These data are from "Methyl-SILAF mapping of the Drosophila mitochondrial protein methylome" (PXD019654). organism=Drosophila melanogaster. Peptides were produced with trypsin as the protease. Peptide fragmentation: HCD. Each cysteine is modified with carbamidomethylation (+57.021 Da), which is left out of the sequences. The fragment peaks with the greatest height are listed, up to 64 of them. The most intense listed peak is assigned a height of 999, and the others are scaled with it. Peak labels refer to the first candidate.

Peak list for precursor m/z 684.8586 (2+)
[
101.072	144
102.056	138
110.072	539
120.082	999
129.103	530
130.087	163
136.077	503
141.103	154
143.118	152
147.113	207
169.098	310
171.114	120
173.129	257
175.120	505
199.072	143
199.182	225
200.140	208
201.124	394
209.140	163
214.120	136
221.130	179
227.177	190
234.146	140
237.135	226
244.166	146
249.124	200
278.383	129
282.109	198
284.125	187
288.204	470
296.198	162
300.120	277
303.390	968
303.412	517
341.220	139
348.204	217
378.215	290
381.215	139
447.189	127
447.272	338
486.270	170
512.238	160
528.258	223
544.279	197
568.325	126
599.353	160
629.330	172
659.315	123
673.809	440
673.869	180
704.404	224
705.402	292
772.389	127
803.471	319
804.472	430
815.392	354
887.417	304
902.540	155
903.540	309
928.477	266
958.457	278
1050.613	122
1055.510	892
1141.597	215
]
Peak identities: immonium F 120.082 | y1-H2O 129.103 | y1-NH3 130.087 | immonium Y 136.077 | y1 147.113 | a2 173.129 | b2 201.124 | y2 234.146 | int. PAD 284.125 | b3-H2O 296.198 | y3 381.215 | int. PADID 512.238 | y9++ 528.258 | y4 544.279 | y6 772.389 | y7 887.417 | y8 958.457 | y9 1055.510
Match: LSIPADIDYFSK (0.99)
Formula: C64H97N13O20; Calculated mass: 1367.6973 Da; Backbone bonds with an ion: 9 of 11; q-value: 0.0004; Species: Drosophila melanogaster; Order not fixed by the main ion series: L1-S2, I7-D8